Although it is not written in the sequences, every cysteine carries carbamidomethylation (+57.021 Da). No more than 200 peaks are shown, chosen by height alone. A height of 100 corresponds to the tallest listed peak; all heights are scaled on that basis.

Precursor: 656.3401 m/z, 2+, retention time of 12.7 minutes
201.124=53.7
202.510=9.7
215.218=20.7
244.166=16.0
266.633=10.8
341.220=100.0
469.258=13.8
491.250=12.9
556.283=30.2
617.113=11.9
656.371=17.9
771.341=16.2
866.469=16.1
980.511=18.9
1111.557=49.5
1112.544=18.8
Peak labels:
| m/z | ion |
|---|---|
| 244.166 | y2 +PK |
| 341.220 | y3 +P |
| 866.469 | y7 |
| 980.511 | y8 +N |
| 1111.557 | y9 +M |
| 556.283 | y9++ |
| 201.124 | b2 +TV |
Leading candidate: TVMNSK(+72.02)THPPK
Posterior probability: 70%
Precursor neutral mass: 1310.666 Da

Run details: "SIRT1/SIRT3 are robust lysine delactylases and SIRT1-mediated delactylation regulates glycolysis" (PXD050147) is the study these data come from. The sample analysed here came from Homo sapiens. Recorded for this sample: strain: HepG2; material: cells; health: hepatoblastoma; genotype: SIRT1 knockout; extract: lysine lactylation peptide enrichment (pan anti-Kla). The proteins had been digested by trypsin. These are HCD spectra acquired on Q Exactive HF.